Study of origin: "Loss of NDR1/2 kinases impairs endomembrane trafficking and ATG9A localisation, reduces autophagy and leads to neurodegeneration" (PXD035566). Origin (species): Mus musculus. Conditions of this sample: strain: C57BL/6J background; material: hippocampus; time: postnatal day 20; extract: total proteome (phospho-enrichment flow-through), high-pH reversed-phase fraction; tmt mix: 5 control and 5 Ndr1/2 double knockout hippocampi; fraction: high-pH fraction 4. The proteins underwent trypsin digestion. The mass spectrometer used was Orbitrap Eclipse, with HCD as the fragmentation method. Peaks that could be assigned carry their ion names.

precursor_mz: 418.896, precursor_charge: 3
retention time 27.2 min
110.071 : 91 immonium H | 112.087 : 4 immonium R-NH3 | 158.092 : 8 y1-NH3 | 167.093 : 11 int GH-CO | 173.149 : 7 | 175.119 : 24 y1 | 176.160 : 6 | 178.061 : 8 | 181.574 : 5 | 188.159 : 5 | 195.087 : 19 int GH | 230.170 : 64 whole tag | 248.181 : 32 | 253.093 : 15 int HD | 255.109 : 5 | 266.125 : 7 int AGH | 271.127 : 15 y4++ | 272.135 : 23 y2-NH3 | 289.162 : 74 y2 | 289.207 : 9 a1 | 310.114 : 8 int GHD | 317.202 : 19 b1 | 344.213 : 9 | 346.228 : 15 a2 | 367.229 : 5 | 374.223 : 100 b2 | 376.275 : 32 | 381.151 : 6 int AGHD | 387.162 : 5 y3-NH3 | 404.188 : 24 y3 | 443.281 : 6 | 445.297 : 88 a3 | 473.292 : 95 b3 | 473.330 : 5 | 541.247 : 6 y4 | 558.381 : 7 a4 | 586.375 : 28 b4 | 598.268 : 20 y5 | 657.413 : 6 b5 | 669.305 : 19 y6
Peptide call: [TMT6plex]-SGVLAGHDNR, very high
Formula: C49[13C]4H88N17[15N]O17 | Monoisotopic mass: 1253.6679 Da | Matched intensity: 86% | Backbone bonds with an ion: 9 of 9 | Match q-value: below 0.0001 | Protein: Guanine nucleotide-binding protein subunit beta-4 (Gnb4, P29387) | Protein positions: 305-314